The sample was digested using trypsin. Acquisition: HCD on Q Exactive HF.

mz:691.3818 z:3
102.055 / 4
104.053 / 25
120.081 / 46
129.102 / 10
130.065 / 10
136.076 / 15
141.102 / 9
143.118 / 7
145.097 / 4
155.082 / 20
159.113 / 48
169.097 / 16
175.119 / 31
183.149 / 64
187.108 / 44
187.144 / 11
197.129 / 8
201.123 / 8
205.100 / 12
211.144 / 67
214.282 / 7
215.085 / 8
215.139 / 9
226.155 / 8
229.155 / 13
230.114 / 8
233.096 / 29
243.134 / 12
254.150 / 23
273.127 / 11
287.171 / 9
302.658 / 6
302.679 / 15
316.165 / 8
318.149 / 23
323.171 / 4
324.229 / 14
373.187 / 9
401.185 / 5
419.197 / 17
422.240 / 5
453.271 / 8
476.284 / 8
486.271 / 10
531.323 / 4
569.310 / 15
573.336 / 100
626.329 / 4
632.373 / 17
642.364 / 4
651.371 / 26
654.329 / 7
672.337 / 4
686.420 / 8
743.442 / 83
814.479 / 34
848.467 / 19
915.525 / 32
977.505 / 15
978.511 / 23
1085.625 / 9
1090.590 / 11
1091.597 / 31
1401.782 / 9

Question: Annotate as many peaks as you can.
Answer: 175.119 y1 +R, 476.284 y4 +STL, 573.336 y5 +P, 287.171 y5(2+), 686.420 y6 +L, 743.442 y7 +G, 814.479 y8 +A, 915.525 y9 +T, 1085.625 y11 +GL, 187.108 b2 +SV, 318.149 b3 +M, 419.197 b4 +T, 672.337 b7 +PGV, 169.097 b2-H2O, 401.185 b4-H2O, 654.329 b7-H2O, 159.113 a2, 155.082 int PG, 183.149 int LP-CO, 187.144 int LT-CO, 197.129 int VP, 205.100 int MT-CO, 211.144 int LP, 215.085 int MT-H2O, 215.139 int LT, 230.114 int TAG, 233.096 int MT, 254.150 int PGV, 316.165 int PAF, 373.187 int PAFG, 422.240 int PGVPA, 486.271 int PAFGL, 569.310 int PGVPAF, 104.053 imm M, 120.081 imm F

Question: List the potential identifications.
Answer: SVMTPGVPAFGLTAGLPSTLR [0.99]

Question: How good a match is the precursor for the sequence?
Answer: Calculated m/z: 691.3785; error: +4.8 ppm.

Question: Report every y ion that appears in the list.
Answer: y1, y4, y5, y6, y7, y8, y9 and y11.